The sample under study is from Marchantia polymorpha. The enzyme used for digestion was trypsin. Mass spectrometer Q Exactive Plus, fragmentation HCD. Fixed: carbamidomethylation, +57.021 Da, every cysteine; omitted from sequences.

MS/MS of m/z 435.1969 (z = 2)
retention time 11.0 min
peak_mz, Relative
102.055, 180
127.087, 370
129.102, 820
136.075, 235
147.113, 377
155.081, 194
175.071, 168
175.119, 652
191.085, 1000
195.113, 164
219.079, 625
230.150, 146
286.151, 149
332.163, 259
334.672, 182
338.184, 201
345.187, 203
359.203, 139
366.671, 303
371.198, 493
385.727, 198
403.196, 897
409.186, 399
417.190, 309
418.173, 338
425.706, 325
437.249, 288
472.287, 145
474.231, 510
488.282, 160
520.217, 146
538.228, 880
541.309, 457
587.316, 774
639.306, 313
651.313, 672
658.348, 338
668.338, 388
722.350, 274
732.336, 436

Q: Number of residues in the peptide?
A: It contains 7 residues.

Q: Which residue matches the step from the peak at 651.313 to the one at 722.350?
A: They sit 71.037 apart, and that matches alanine (A) (residue mass 71.037).

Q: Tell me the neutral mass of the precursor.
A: Take the m/z, subtract 1.00728, multiply what remains by 2, and you get 868.379 Da.

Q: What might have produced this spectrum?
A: M(ox)ALESM(ox)R
Chance of being right: 99%

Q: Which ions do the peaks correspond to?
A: imm(E) = 102.055; b2-CH4SO = 155.081; y1 = 175.119; a2 = 191.085; b2 = 219.079; b3 = 332.163; y3-CH4SO = 345.187; precursor-CH4SO^2 = 403.196; y3 = 409.186; y4-CH4SO = 474.231; y4-H2O = 520.217; y4 = 538.228; y5-CH4SO = 587.316; y5 = 651.313; y6-CH4SO = 658.348; y6 = 722.350

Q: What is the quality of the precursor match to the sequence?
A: The computed m/z is 435.1964; the error is therefore +1.1 ppm.

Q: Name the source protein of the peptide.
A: 26S proteasome non-ATPase regulatory subunit 2 homolog (AXG93_1513s1070, A0A176WAY2), residues 74 to 80 (other genes whose proteins hold it: 1).

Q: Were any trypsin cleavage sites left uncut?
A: None present.